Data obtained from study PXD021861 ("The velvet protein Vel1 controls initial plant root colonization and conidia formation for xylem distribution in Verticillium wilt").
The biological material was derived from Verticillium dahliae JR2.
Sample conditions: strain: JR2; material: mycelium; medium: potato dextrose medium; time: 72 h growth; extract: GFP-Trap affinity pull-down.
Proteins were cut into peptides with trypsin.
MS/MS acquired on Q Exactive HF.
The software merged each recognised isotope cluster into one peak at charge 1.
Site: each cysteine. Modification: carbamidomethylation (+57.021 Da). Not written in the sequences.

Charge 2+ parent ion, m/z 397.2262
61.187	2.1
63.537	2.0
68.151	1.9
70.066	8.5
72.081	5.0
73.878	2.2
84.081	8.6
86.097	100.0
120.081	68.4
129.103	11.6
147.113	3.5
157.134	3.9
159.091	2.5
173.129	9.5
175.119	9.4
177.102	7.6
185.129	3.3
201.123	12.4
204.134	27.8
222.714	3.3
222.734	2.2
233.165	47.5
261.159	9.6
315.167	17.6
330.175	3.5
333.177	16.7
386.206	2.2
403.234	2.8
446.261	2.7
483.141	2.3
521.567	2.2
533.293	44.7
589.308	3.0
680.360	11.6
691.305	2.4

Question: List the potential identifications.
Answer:
- LFSLEGK [firm]

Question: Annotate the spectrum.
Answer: 86.097: imm L/I, 120.081: imm F, 233.165: a2, 533.293: y5, 204.134: y2, 315.167: y3-H2O, 333.177: y3, 201.123: int SL, 129.103: y1-H2O, 680.360: y6, 261.159: b2, 173.129: int SL-CO, 84.081: imm K-NH3, 147.113: y1, 446.261: y4

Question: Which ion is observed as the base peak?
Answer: m/z 86.097: imm L/I, the immonium ion of leucine or isoleucine.

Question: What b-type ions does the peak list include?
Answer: b2.